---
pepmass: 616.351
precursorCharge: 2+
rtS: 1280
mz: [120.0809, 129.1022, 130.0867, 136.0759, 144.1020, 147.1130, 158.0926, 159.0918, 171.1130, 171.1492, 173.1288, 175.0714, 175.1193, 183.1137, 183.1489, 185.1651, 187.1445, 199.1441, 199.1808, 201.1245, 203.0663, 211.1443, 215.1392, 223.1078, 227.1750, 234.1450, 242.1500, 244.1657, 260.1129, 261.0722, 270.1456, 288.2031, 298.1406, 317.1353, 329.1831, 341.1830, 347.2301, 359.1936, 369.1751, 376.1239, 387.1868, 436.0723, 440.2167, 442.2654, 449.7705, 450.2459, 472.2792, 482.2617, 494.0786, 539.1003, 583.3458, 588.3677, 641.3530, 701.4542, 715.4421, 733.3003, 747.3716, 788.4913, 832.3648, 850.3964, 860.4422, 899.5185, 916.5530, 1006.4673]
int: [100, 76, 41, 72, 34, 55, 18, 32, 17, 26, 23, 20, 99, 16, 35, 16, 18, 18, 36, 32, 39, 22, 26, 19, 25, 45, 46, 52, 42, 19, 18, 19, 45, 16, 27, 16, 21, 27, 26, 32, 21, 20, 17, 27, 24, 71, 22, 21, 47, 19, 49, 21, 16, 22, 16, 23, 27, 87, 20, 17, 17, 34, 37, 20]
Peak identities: 147.1130 = y1, 234.1450 = y2, 347.2301 = y3, 588.3677 = y5, 701.4542 = y6, 788.4913 = y7, 916.5530 = y8, 203.0663 = b2, 129.1022 = y1-H2O, 130.0867 = y1-NH3, 899.5185 = y8-NH3, 449.7705 = y8-H2O++, 298.1406 = b3-H2O, 175.0714 = a2, 329.1831 = internal-SLQ, 442.2654 = internal-LQSL
Shortlist:
#1 DSLQSLQLLSK 99%
Mods: none | Molecular formula: C53H94N14O19 | Backbone bonds with an ion: 8 of 10 | Protein: RAS protein activator like-3 (Rasal3, Q8C2K5) | Position in protein: 1006-1016 | Protein's organism: Mus musculus | Observed mass: 1230.687 Da

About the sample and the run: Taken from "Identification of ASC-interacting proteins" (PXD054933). Sample source (organism): Mus musculus. Recorded for this sample: material: bone marrow-derived macrophages; genotype: Asc knockout; treatment: LPS plus ATP; dose: LPS 500 ng/mL, ATP 5 mM; extract: anti-ASC immunoprecipitation. The enzyme used for digestion was trypsin. Instrument and fragmentation method: Q Exactive HF, HCD.